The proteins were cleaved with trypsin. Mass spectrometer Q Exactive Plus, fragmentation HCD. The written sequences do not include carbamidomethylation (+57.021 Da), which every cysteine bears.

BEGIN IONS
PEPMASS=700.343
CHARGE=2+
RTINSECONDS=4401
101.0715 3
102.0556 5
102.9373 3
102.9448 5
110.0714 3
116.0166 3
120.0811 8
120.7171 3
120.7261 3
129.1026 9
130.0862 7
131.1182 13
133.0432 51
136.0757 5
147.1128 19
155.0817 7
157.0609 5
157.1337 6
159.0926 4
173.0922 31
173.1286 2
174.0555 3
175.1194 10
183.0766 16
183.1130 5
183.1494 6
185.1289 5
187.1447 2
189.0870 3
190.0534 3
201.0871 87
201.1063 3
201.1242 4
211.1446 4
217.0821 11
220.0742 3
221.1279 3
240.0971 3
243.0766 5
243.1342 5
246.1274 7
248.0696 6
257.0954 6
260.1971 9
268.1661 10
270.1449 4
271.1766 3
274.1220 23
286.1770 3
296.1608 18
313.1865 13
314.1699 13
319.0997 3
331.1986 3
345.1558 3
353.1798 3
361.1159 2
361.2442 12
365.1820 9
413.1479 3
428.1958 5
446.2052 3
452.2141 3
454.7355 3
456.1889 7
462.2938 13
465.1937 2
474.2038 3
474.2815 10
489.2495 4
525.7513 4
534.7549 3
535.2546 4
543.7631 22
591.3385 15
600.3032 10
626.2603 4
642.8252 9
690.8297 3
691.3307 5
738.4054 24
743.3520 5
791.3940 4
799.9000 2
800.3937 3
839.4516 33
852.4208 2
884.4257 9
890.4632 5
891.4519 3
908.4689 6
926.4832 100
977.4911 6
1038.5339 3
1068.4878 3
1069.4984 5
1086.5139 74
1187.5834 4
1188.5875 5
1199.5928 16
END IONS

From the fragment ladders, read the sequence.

Precursor at m/z 700.343 and 2+, hence neutral mass 1398.671 Da.

y ladder, starting at 19.018 for water plus a proton, read from the C-terminus:
y1 147.1128: +128.0950 = K
y2 260.1971: +113.0843 = L/I
y3 361.2442: +101.0471 = T
y4 462.2938: +101.0496 = T
y5 591.3385: +129.0447 = E
y6 738.4054: +147.0669 = F
y7 839.4516: +101.0462 = T
y8 926.4832: +87.0316 = S
y9 1086.5139: +160.0307 = C(+57.02)
y10 1199.5928: +113.0789 = L/I
The whole peptide (MH+) lies 200.09 above the last y ion, matching possibly A + E (order not shown)

b series, N-terminal residue first, counted from a proton (1.007):
b2 201.0871: +200.0798 = possibly A + E (order not shown)
b3 314.1699: +113.0828 = L/I
b4 474.2038: +160.0339 = C(+57.02)

These singly charged ions give only part of the sequence: {200.0798}LCSTFETTLK. Each L may be isoleucine.

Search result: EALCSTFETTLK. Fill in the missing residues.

Gap 200.0798 -> EA (200.080)
Peptide mass: 1398.670 Da (calculated).

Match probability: 0.99
Peaks accounted for: y1 = 147.1128, y2 = 260.1971, y3 = 361.2442, y4 = 462.2938, y5 = 591.3385, y6 = 738.4054, y7 = 839.4516, y8 = 926.4832, y9 = 1086.5139, y9++ = 543.7631, y10 = 1199.5928, y10++ = 600.3032, b2 = 201.0871, b3 = 314.1699, b4 = 474.2038, y1-H2O = 129.1026, y1-NH3 = 130.0862, y8-H2O = 908.4689, y8-H2O++ = 454.7355, y9-NH3 = 1069.4984, y9-H2O++ = 534.7549, y9-NH3++ = 535.2546, b2-H2O = 183.0766, b3-H2O = 296.1608, b4-H2O = 456.1889, a1 = 102.0556, a2 = 173.0922, a3 = 286.1770, a4 = 446.2052, parent-H2O++ = 691.3307, internal AL-CO = 157.1337, internal AL = 185.1289, internal ST = 189.0870, internal CS-CO = 220.0742, internal LC-CO = 246.1274, internal CS = 248.0696, internal LC = 274.1220, imm(F) = 120.0811, imm(C(cam)) = 133.0432